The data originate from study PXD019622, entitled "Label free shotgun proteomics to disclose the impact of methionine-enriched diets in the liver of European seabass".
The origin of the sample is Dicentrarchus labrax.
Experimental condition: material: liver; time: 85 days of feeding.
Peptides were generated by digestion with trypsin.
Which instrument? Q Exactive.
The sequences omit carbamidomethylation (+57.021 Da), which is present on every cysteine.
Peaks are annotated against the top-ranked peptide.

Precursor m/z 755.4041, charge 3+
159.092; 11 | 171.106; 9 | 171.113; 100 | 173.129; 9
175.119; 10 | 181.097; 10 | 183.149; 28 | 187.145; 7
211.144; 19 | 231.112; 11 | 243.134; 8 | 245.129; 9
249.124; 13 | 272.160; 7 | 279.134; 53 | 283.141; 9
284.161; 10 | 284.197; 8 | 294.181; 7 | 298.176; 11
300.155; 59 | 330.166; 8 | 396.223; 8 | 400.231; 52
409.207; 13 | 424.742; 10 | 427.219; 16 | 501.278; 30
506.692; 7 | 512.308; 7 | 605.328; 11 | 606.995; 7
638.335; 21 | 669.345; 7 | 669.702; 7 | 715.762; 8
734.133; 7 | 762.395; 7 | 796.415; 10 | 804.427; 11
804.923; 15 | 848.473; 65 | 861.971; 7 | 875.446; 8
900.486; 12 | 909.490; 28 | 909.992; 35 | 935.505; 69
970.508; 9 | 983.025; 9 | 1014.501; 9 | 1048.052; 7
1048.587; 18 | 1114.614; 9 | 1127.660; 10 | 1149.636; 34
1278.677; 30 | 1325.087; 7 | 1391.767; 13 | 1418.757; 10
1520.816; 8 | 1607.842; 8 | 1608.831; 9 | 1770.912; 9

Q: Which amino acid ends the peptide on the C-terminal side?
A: That is arginine (R).

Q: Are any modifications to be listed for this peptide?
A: None to report.

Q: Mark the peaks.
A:
mz,ion
171.11,b2+
175.12,y1+
183.15,internal PL-CO
211.14,internal PL
243.13,internal IE
245.13,internal FP
272.16,a3+
298.18,internal PLS
300.16,b3+
330.17,internal LSE
400.23,y3+
424.74,y7++
427.22,internal PLSE
501.28,y4+
638.34,y5+
669.35,internal PLSELE
804.43,y14++
804.92,y14++ M+1
848.47,y7+
900.49,y16-H2O++
909.49,y16++
909.99,y16++ M+1
935.51,y8+
983.03,y17++
1048.59,y9+
1149.64,y10+
1278.68,y11+
1391.77,y12+
1520.82,y13+
1607.84,y14+

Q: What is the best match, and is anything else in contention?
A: GIEFPLSELETLSPIHTPQR [almost certain, 99%]

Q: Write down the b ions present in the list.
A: b2 and b3.

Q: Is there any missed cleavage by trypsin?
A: Zero.

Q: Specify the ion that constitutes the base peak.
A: m/z 171.113 is identified as b2+, representing the first 2 residues (GI), charge 1+.

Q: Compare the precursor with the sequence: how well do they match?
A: +2.5 ppm, based on a calculated m/z of 755.4022.